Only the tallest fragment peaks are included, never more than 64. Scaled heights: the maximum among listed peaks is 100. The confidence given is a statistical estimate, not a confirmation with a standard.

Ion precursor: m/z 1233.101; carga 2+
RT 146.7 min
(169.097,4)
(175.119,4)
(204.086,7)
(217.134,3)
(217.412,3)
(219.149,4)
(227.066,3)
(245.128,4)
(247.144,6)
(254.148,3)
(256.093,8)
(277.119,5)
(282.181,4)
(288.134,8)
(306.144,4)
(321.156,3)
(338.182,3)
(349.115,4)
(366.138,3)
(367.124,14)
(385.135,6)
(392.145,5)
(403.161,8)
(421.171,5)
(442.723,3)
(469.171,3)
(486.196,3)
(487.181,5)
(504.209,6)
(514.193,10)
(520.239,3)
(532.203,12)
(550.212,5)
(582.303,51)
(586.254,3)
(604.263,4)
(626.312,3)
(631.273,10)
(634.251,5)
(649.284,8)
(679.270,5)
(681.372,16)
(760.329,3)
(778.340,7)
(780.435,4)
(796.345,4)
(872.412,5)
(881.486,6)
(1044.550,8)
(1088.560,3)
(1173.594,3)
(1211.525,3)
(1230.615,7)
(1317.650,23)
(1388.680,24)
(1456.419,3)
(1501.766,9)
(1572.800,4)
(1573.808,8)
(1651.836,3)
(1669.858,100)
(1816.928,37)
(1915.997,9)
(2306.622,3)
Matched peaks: y1 +R at 175.119 | y2 +Y at 338.182 | y4 +PF at 582.303 | y5 +V at 681.372 | y6 +V at 780.435 | y7 +T at 881.486 | y8 +Y at 1044.550 | y9 +E at 1173.594 | y10 +G at 1230.615 | y11 +S at 1317.650 | y12 +A at 1388.680 | y13 +L at 1501.766 | y14 +A at 1572.800 | y15 +P at 1669.858 | y16 +F at 1816.928 | y17 +V at 1915.997 | b5 at 550.212 | b6 +V at 649.284 | b7 +F at 796.345 | y2-NH3 at 321.156 | y15-H2O at 1651.836 | b2-H2O at 227.066 | b4-H2O at 385.135 | b5-H2O at 532.203 | b6-H2O at 631.273 | b7-H2O at 778.340 | PA internal at 169.097 | FP-CO internal at 217.134 | FV-CO internal at 219.149 | FP internal at 245.128 | FV internal at 247.144 | PAL internal at 282.181 | GTF-H2O internal at 288.134 | GTF internal at 306.144 | DGTF internal at 421.171
Possible identities:
1. EDGTFVFPALASGEYTVVPFYR, probability 99%
Modified residues: none; Theoretical neutral mass: 2464.1951 Da; Intensity explained: 75%; Cleavages seen: 16 of 21; Species: Dicentrarchus labrax; Residues whose order the peaks leave open: E1-F5, P19-F20

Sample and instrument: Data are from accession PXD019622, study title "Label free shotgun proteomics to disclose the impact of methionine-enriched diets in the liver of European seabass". Sample organism: Dicentrarchus labrax. Experimental condition: material: liver; time: 85 days of feeding. Digestion of the proteins employed trypsin. The experiment used Q Exactive as its mass spectrometer.